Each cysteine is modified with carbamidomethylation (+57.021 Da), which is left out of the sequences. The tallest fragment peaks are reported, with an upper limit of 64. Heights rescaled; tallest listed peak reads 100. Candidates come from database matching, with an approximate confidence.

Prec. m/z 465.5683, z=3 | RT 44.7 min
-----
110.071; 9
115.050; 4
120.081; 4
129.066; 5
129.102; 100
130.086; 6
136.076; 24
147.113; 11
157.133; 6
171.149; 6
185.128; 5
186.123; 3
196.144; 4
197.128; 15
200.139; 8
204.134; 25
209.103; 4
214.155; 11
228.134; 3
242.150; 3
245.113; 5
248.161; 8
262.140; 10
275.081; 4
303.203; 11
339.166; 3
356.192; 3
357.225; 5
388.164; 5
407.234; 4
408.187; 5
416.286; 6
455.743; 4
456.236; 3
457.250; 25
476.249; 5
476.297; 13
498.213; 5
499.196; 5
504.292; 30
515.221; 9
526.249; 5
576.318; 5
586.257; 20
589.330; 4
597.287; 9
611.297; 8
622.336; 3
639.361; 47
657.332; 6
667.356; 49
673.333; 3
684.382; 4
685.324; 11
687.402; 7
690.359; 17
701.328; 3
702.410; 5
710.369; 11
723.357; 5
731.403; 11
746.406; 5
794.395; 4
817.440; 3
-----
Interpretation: NRDEAVLAYDTK
Confidence in the match: very high, 99%
Modified residues: none; Calculated monoisotopic mass: 1393.6838 Da; Matched intensity: 33%; Backbone bonds with an ion: 7 of 11; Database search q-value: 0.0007; Stretches of unproven order: N1-E4, Y9-D10
Assigned peaks:
* 129.10 = y(1)-H2O
* 130.09 = y(1)-NH3
* 136.08 = immonium Y
* 147.11 = y(1)
* 248.16 = y(2)
* 515.22 = b(4)
* 526.25 = y(4)
* 586.26 = b(5)
* 597.29 = y(5)
* 657.33 = a(6)
* 685.32 = b(6)
* 710.37 = y(6)

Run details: Digested with trypsin. The spectra come from Orbitrap Exploris 480, and fragmentation was by HCD.